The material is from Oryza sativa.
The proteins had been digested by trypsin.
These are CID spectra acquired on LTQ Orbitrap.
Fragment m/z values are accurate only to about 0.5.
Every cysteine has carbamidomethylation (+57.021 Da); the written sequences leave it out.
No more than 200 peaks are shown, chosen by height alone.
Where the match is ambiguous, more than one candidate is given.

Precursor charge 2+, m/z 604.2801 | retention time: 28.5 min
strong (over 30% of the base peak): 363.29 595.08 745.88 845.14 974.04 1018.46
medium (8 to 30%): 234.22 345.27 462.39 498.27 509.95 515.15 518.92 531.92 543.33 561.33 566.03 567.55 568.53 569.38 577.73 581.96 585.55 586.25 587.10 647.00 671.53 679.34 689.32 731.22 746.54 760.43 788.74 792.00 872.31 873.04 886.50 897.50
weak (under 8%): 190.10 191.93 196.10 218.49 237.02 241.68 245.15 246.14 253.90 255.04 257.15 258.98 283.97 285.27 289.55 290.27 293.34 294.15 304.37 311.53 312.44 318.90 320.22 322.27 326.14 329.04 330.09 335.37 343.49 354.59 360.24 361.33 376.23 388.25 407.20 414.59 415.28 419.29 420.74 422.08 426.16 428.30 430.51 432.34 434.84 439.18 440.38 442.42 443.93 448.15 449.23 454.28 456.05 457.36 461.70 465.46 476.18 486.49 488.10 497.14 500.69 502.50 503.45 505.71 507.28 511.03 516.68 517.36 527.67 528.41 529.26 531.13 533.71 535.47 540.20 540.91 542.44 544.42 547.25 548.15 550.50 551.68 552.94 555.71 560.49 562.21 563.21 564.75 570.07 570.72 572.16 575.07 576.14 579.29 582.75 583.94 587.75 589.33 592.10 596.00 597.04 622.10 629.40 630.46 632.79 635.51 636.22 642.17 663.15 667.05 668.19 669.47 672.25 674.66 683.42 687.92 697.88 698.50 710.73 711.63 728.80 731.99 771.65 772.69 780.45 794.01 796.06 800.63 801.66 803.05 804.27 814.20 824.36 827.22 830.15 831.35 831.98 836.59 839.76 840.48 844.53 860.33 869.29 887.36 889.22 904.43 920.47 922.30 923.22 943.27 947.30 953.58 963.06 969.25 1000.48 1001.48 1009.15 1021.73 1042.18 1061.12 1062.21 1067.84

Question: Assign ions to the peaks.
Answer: 234.22 = y2 +SK | 363.29 = y3 +E | 462.39 = y4 +V | 561.33 = y5 +V | 689.32 = y6 +Q | 760.43 = y7 +A | 1018.46 = y9 +EE | 509.95 = y9++ | 190.10 = b1 +(ac)-M(ox) | 448.15 = b3 +EE | 518.92 = b4 +A | 845.14 = b7 +QVV | 543.33 = y5-H2O | 345.27 = y6++ or y3-H2O | 595.08 = parent-H2O++ | 544.42 = y5-H2O M+1 | 562.21 = y5 M+1

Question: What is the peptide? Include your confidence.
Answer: (ac)-M(ox)EEAQVVESK (confidence 99%)

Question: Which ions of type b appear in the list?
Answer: b1, b3, b4 and b7.

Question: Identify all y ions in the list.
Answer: y2, y3, y4, y5, y6, y7 and y9.